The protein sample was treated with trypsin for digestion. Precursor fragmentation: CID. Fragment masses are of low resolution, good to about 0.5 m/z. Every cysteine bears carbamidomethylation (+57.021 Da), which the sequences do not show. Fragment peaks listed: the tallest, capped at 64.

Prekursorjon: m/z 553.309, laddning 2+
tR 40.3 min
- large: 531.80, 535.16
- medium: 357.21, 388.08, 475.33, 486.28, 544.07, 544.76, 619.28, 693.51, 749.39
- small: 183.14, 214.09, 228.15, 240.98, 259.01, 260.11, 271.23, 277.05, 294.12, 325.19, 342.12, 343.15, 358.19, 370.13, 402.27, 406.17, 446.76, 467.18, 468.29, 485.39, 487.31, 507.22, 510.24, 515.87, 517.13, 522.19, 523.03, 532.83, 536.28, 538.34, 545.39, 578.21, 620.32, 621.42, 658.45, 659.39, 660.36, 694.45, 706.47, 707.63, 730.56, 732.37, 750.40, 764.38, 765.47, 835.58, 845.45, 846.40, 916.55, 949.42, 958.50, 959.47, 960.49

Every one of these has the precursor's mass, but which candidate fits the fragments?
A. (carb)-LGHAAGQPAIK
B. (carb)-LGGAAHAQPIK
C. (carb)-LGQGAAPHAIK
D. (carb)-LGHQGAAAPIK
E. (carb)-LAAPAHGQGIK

Option: B; peptide: (carb)-LGGAAHAQPIK.

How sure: fairly confident, 85%
Annotation:
- y3 +PIK, 357.21
- y6 +HAQ, 693.51
- y7 +A, 764.38
- y8 +A, 835.58
- y9++ +G, 446.76
- y10 +G, 949.42
- y10++, 475.33
- b3 +(carb)-LGG, 271.23
- b4 +A, 342.12
- b8, 749.39
- b9 +P, 846.40
- b10 +I, 959.47
- y4-NH3, 468.29
- precursor-H2O++, 544.07
- y3 isotope, 358.19
- y6 isotope, 694.45
- b8 isotope, 750.40
- y7 isotope, 765.47
- b10 isotope, 960.49